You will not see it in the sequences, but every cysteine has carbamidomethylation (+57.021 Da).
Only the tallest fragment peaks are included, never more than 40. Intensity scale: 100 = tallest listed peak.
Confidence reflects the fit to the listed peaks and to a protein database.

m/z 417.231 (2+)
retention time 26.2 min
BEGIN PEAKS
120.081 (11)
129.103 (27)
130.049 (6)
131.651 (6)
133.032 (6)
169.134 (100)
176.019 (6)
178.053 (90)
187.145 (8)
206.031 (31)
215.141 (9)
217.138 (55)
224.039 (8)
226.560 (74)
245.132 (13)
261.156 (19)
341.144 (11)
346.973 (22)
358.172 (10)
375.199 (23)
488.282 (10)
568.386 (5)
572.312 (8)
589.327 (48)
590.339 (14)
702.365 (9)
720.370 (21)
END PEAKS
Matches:
- LMTLNNK: 99%
Elemental formula: C35H64N10O11S
Matched intensity: 36%
Cleavages seen: 5 of 6
Fragment ions: [(129.103, "y1-H2O"), (217.138, "a2"), (245.132, "b2"), (261.156, "y2"), (358.172, "y3-NH3"), (375.199, "y3"), (488.282, "y4"), (589.327, "y5"), (702.365, "y6-H2O"), (720.370, "y6")]

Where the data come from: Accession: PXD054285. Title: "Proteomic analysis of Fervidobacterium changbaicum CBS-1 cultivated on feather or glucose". Species: Fervidobacterium changbaicum. Sample conditions: strain: CBS-1; genome: CP026721. The digest was prepared with trypsin. What were the spectra measured on? Orbitrap Exploris 480.